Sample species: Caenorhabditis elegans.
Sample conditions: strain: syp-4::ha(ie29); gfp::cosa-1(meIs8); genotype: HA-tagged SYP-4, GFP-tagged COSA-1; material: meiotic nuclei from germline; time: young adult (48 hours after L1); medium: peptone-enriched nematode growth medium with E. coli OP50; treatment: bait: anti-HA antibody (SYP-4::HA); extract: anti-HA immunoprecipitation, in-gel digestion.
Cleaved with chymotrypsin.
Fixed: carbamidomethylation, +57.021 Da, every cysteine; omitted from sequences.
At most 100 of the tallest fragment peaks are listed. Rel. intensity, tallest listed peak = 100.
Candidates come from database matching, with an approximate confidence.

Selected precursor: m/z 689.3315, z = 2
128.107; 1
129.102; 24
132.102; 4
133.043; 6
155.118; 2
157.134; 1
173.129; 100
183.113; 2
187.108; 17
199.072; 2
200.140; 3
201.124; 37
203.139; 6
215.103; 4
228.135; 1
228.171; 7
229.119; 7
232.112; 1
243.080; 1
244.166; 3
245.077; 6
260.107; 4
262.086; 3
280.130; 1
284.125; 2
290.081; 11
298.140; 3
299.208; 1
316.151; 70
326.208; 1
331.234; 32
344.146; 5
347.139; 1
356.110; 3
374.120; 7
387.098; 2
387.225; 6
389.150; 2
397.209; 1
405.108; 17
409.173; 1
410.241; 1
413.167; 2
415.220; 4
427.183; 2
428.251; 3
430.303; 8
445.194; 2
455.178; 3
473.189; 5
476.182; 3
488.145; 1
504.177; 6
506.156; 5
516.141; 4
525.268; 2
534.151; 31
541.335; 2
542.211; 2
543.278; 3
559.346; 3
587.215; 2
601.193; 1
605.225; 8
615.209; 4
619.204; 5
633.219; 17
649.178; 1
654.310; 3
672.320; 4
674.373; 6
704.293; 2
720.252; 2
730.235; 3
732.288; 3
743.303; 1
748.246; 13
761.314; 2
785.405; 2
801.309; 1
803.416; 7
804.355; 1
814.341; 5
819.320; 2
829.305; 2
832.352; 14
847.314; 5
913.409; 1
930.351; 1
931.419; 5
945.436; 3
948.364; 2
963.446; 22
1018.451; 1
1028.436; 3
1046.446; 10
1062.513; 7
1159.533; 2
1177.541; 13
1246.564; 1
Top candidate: SLDVCEDEVKAL - 0.99
PTMs: only the fixed ones
Calculated mass: 1376.6493 Da
Explained intensity: 73%
Bonds covered: 10 of 11
Source protein: Glutamate dehydrogenase (gdh-1, Q23621)
Residues the ladder does not order: S1-L2
Fragment matches:
ion	m/z
y1	132.102
imm(C(cam))	133.043
a2	173.129
b2-H2O	183.113
internal DV-CO	187.108
internal KA	200.140
b2	201.124
y2	203.139
internal DV	215.103
internal VK	228.171
internal LD	229.119
internal VC-CO	232.112
internal ED	245.077
internal VC	260.107
internal CE-CO	262.086
internal CE	290.081
b3-H2O	298.140
internal VKA	299.208
b3	316.151
y3	331.234
internal DEV	344.146
internal EDE-H2O	356.110
internal EDE	374.120
internal CED-H2O	387.098
a4	387.225
internal VCE	389.150
b4-H2O	397.209
internal CED	405.108
b4	415.220
internal EVKA	428.251
y4	430.303
internal EDEV	473.189
internal DVCE	504.177
internal CEDE	534.151
y5-H2O	541.335
y5	559.346
y6	674.373
b6	704.293
y7-H2O	785.405
b7-H2O	801.309
y7	803.416
b7	819.320
b8-H2O	930.351
y8-H2O	945.436
b8	948.364
y8	963.446
y9	1062.513
y10-H2O	1159.533
y10	1177.541
b11	1246.564